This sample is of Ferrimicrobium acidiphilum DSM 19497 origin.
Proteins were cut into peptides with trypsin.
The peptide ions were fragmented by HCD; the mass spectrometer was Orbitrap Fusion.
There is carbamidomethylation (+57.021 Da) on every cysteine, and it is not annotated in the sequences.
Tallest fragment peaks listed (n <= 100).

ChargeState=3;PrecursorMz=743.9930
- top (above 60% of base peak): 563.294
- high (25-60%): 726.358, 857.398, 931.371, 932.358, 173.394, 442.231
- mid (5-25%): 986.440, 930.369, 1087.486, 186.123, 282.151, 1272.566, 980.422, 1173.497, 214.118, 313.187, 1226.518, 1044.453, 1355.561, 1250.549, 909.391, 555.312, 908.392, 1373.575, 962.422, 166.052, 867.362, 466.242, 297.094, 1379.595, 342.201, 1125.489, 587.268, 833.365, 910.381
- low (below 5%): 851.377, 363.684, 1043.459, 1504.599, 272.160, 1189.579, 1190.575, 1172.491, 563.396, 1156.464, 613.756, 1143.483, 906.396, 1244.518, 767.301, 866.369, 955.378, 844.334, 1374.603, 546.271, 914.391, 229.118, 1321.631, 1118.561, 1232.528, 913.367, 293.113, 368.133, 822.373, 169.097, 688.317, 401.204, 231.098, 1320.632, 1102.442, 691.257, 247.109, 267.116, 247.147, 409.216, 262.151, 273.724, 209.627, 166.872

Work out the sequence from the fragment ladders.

With m/z 743.9930 and charge 3+, the precursor has a neutral mass of 2228.957 Da.

y ions: C-terminus first, starting mass water plus a proton (19.018):
y2 262.151: +243.133 = a gap that could be D + K, or R + S
y3 409.216: +147.065 = F
y4 466.242: +57.026 = G
y5 563.294: +97.052 = P
y6 726.358: +163.064 = Y
y7 857.398: +131.040 = M
y8 986.440: +129.042 = E
y9 1087.486: +101.046 = T
y10 1250.549: +163.063 = Y
y11 1379.595: +129.046 = E
Gap between the last y ion and the whole peptide (MH+): 850.37 = a gap of unknown composition

Reading from the N-terminal end, the b series starts at a proton (1.007):
b? 272.160: +271.153 = a gap of unknown composition
b? 401.204: +129.044 = E
b? 587.268: +186.064 = a gap that could be W, or A + D, or E + G
b? 688.317: +101.049 = T
b? 851.377: +163.060 = Y
b? 980.422: +129.045 = E
b? 1143.483: +163.061 = Y
b? 1373.575: +230.092 = a gap that could be E + T, or M + V

So far the sequence reads <gap 271.153>E<gap 186.064>TYEYTEMYPGF<gap 243.133>, with masses in place of the unread parts.

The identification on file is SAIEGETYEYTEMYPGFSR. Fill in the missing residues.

271.153 Da is SAI, whose residues add up to 271.153.
186.064 Da is GE, whose residues add up to 186.064.
243.133 Da is SR, whose residues add up to 243.133.
Its calculated mass is 2228.957 Da, and the precursor gives 2228.957.

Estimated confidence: confident, 99%
Peak labels: y2 = 262.151 | y3 = 409.216 | y4 = 466.242 | y5 = 563.294 | y5^2 = 282.151 | y6 = 726.358 | y6^2 = 363.684 | y7 = 857.398 | y8 = 986.440 | y9 = 1087.486 | y10 = 1250.549 | y11 = 1379.595 | b3 = 272.160 | b4 = 401.204 | b6 = 587.268 | b7 = 688.317 | b8 = 851.377 | b9 = 980.422 | b10 = 1143.483 | b12 = 1373.575 | y5-NH3 = 546.271 | b8-H2O = 833.365 | b11-H2O = 1226.518 | b12-H2O = 1355.561 | int ET = 231.098 | int YE = 293.113